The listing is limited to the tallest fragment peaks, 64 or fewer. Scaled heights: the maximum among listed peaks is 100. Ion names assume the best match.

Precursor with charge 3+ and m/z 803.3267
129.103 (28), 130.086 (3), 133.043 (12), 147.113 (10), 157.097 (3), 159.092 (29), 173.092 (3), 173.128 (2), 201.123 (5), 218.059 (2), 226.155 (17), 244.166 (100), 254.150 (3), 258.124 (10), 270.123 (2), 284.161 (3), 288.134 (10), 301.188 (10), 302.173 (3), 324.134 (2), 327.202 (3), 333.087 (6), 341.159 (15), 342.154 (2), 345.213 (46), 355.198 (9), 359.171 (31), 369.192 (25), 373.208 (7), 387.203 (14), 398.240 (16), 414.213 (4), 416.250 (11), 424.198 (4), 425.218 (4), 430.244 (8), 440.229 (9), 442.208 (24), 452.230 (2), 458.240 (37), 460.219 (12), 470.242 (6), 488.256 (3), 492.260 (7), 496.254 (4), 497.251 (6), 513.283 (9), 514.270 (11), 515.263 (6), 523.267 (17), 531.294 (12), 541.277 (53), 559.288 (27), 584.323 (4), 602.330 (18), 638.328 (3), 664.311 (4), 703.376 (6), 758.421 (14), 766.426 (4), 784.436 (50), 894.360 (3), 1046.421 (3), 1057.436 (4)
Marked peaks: 147.113 [y1 +K] | 492.260 [y4 +C[+57.0215]KG] | 664.311 [y6 +GN[+0.9840]] | 894.360 [y8 +DD] | 1057.436 [y9 +Y] | 1046.421 [y18++] | 157.097 [b2 +GV] | 130.086 [y1-NH3] | 129.103 [a2] | 133.043 [imm C(cam)]
Proposed peptides:
  GVC[+57.0215]GDMDMDEIKYDDGN[+0.9840]C[+57.0215]KGK | 75%
  something unlisted | 25%

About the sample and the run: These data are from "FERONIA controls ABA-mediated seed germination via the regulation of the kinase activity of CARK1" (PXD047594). The specimen is from Arabidopsis thaliana. The protease here was trypsin. Data were collected with HCD fragmentation on Q Exactive HF.